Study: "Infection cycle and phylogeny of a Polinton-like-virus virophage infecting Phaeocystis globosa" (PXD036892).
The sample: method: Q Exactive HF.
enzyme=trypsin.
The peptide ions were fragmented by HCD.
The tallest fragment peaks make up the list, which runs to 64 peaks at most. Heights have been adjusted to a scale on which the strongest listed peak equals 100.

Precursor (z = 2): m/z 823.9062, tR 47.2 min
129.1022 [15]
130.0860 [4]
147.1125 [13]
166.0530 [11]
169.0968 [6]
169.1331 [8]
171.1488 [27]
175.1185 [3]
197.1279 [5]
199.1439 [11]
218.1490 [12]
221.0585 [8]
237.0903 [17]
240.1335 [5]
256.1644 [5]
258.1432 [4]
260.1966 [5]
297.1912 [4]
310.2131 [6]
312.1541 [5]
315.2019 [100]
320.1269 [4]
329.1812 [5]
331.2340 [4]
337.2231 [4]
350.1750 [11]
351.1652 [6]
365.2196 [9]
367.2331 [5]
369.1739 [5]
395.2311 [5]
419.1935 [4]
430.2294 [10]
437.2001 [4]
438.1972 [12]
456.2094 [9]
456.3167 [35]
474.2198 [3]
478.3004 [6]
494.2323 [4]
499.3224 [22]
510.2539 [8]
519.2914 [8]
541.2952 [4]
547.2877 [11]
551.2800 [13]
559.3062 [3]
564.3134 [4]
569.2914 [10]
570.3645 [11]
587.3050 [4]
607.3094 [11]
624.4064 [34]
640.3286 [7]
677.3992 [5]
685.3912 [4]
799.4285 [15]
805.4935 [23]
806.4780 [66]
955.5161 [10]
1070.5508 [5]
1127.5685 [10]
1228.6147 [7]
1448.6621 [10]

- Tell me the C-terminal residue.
  Lysine [K].

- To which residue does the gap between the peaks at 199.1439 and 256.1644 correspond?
  It works out to 57.0205, which fits glycine (G) (residue mass 57.0215).

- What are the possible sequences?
  1. VVGM[Dioxidation]TGDGVNDAPALAK, good

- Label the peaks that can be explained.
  [(171.1488, "a2"), (499.3224, "y5"), (799.4285, "y8"), (129.1022, "y1-H2O"), (147.1125, "y1"), (218.1490, "y2"), (570.3645, "y6"), (199.1439, "b2"), (1127.5685, "y12"), (1448.6621, "y15"), (955.5161, "y10"), (1228.6147, "y13"), (256.1644, "b3"), (1070.5508, "y11"), (240.1335, "internal APA"), (320.1269, "internal VGM[Dioxidation]"), (130.0860, "y1-NH3"), (685.3912, "y7"), (331.2340, "y3"), (419.1935, "b4")]

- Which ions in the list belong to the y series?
  y1, y2, y3, y5, y6, y7, y8, y10, y11, y12, y13 and y15.

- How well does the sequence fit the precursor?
  Theoretical m/z 823.9063; mass error -0.2 ppm.

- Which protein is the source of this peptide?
  Plasma membrane ATPase (PANT1444_LOCUS19068, A0A7S0I0Q1, Phaeocystis antarctica), residues 587 to 603.

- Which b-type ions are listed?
  b2, b3 and b4.